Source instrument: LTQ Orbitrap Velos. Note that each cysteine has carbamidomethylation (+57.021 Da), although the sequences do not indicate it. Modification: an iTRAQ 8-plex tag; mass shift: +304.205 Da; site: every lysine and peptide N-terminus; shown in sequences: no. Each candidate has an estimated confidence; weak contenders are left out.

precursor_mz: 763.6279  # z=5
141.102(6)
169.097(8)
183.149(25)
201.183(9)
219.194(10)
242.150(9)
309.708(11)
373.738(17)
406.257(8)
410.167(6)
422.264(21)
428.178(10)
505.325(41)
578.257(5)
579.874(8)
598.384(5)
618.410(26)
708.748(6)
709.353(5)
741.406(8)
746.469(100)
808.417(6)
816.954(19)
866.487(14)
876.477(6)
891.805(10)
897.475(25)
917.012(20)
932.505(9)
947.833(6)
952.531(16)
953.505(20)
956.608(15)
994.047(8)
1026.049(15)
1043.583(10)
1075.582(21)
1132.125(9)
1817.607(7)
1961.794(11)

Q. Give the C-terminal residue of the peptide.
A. Lysine, symbol K.

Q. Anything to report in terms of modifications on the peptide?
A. Yes - oxidation on M15.

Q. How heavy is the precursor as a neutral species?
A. Subtract 1.00728 from the m/z and multiply the result by 5: 3813.103 Da.

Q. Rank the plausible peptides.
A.
* TVLQPLPAPDNTIVM[Oxidation]ATVTEEDKQFK (confidence 0.99)

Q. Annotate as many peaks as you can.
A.
141.102	int. PA-28
169.097	int. PA
242.150	int. LQ
406.257	b1
428.178	int. PDNT
505.325	b2
579.874	y4^2
598.384	y2
618.410	b3
746.469	b4
816.954	y8^2
866.487	y9^2
897.475	y18^3
917.012	y10^2
952.531	y11^2
953.505	y20^3
956.608	b6
994.047	y12-64^2
1026.049	y12^2
1043.583	y13-64^2
1075.582	y13^2
1132.125	y14^2

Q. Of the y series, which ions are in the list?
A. y2, y4, y8, y9, y10, y11, y12, y13, y14, y18 and y20.

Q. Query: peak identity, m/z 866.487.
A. The ion y9^2 accounts for m/z 866.487: the last 9 residues (VTEEDKQFK), charge 2+.

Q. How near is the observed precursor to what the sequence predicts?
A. Against the calculated m/z of 763.6273, the error is +0.8 ppm.

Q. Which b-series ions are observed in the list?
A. b1, b2, b3, b4 and b6.